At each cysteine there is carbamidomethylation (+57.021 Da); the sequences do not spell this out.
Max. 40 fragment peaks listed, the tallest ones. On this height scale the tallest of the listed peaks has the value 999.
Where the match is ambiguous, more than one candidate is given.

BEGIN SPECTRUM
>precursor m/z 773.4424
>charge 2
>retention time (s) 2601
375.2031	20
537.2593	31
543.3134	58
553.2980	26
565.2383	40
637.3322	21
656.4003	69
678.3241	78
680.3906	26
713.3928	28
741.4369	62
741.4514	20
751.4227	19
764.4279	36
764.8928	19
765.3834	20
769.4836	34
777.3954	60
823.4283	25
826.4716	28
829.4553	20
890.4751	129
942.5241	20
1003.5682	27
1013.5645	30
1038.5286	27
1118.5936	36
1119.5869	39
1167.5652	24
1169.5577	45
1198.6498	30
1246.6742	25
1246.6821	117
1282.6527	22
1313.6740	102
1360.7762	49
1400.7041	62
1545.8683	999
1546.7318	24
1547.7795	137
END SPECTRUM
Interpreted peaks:
m/z 565.24: y5
m/z 678.32: y6
m/z 777.40: y7
m/z 890.48: y8
m/z 1003.57: y9
m/z 1118.59: y10
m/z 1246.68: y11
m/z 680.39: y12++
m/z 543.31: b5
m/z 656.40: b6
m/z 769.48: b7
m/z 713.39: y7-CH4SO
m/z 741.44: parent-CH4SO++
m/z 764.43: parent-H2O++
m/z 1545.87: parent
Possible sequences:
1. SVIKN(deam)IIVLDM(ox)AGR - very strong
PTMs: deamidation on N5 and oxidation on M11; Molecular formula: C67H120N18O21S; Calculated monoisotopic mass: 1544.8596 Da; Mass error: +6.9 ppm; Explained intensity: 67%; Backbone bonds with an ion: 8 of 13; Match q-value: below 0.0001; Taxon: Chryseobacterium nematophagum

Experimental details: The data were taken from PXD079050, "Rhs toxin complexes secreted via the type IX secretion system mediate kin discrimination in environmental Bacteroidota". Sample species: Chryseobacterium nematophagum. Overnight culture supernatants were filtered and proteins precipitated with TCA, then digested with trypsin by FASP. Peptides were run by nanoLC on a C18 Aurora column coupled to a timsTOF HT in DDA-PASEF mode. Conditions of this sample: material: culture supernatant (secreted proteins); genotype: wild type; time: overnight culture; extract: TCA precipitation. Digest: trypsin. Spectrometer: timsTOF HT.